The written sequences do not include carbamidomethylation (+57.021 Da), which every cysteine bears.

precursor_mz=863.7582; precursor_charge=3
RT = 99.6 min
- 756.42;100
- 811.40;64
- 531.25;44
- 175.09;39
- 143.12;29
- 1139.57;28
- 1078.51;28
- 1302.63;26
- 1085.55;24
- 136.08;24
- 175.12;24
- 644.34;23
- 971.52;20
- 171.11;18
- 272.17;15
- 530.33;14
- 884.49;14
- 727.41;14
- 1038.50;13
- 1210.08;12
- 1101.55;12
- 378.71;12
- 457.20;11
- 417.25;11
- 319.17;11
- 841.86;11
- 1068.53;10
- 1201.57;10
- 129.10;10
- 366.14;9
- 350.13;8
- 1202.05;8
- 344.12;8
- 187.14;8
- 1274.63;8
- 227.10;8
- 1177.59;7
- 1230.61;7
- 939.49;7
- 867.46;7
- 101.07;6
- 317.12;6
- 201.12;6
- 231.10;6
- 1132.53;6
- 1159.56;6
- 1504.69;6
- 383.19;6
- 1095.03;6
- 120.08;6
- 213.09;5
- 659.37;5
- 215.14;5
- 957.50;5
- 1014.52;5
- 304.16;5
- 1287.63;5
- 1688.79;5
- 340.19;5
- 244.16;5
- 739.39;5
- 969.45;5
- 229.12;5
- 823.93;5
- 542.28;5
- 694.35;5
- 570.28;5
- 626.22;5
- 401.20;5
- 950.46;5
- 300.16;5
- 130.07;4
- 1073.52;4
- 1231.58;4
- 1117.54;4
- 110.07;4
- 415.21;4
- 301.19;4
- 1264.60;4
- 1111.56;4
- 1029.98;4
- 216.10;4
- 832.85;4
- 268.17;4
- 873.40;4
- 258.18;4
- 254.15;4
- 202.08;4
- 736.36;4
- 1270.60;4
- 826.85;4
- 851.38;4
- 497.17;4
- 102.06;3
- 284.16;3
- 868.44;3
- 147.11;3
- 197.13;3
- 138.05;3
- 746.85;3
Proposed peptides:
#1 AVTELGRPDAEYW[+15.9949]NSQPEILER (good, 90%)
Calculated monoisotopic mass: 2588.2507 Da; Mass error: +0.8 ppm; Intensity explained: 56%; Bond coverage: 17 of 21; Residues whose order the peaks leave open: A1-V2, G6-R7, P8-D9, A10-E11
Fragment matches: y1 175.12; y2 304.16; y3 417.25; y4 530.33; y5 659.37; y6 756.42; y6^2 378.71; y7 884.49; y8 971.52; y9 1085.55; y10 1287.63; y17^2 1038.50; y18^2 1095.03; y19^2 1159.56; y20^2 1210.08; b2 171.11; b4 401.20; b7 727.41; b9 939.49; b11 1139.57; b11^2 570.28; b12 1302.63; b13 1504.69; y6-NH3 739.39; y7-NH3 867.46; y9-NH3 1068.53; y10-NH3 1270.60; y17-NH3^2 1029.98; y20-NH3^2 1201.57; b3-H2O 254.15; b4-H2O 383.19; b19-NH3^2 1078.51; a2 143.12; a3 244.16; a12 1274.63; int. VT 201.12; int. NS 202.08; int. PD 213.09; int. SQ 216.10; int. PE 227.10; int. TE 231.10; int. ELG 300.16; int. W[+15.9949]N 317.12; int. PEI 340.19; Imm-Q 101.07; Imm-E 102.06; Imm-Y 136.08

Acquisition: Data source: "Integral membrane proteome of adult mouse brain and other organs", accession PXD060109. The sample comes from Mus musculus. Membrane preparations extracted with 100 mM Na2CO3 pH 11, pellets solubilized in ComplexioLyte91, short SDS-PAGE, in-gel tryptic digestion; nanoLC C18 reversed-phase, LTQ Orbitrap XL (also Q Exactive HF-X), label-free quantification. The sample: genotype: wild type; material: intestine; extract: integral membrane fraction (carbonate-extracted); time: adult. Protease for the digest: trypsin.